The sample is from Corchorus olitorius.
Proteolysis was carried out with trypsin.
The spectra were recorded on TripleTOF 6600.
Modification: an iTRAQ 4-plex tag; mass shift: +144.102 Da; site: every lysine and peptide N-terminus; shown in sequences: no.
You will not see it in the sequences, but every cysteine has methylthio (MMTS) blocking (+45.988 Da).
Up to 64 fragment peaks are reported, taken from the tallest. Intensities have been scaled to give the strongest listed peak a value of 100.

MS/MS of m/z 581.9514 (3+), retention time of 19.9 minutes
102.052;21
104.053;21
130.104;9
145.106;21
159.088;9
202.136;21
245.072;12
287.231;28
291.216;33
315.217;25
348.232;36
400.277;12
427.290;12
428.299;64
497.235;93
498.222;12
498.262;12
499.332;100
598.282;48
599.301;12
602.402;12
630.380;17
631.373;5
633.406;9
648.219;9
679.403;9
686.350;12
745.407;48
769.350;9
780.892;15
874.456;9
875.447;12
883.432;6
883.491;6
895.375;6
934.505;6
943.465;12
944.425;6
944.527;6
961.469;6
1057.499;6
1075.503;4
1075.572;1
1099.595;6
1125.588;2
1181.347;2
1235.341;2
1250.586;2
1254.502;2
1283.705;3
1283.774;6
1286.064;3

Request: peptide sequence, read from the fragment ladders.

The precursor's neutral mass is 1742.832 Da, given m/z 581.9514 and charge 3+.

The y ladder begins at 19.018 (water plus a proton) and is read from the C-terminus:
y1 291.216: +272.198 = K(+144.10)
y2 348.232: +57.016 = G
y3 497.235: +149.003 = C(+45.99)
y4 598.282: +101.047 = T
Going from the last y ion to the whole peptide (MH+): 1145.56 = an unread stretch

b-ion series, N-terminus onward, starting at 1.007 (a proton):
b2 315.217: +314.210 = possibly A + V, or G + L/I, after taking off the terminal +144.10 (order not shown)
b3 428.299: +113.082 = L/I
b4 499.332: +71.033 = A
b5 630.380: +131.048 = M
b6 745.407: +115.027 = D
b7 874.456: +129.049 = E
b8 961.469: +87.013 = S
b9 1075.503: +114.034 = N

Joining the ladders at b 1075.503 and y 598.282: 71.06 = A

Result: <314.210>LAMDESNATCGK, incomplete where a mass is shown. I and L are not distinguished.

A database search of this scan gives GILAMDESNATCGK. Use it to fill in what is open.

The gap of 314.210 is [+144.1021]-GI, calculated 314.208.
Peptide mass: 1742.824 Da (calculated).

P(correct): 99%
Labelled peaks:
Imm-M	104.053
y1	291.216
b2	315.217
y2	348.232
b3	428.299
y3	497.235
b4	499.332
y4	598.282
b5	630.380
b6	745.407
b7	874.456
b8-H2O	943.465
b8	961.469
b9-H2O	1057.499
b9	1075.503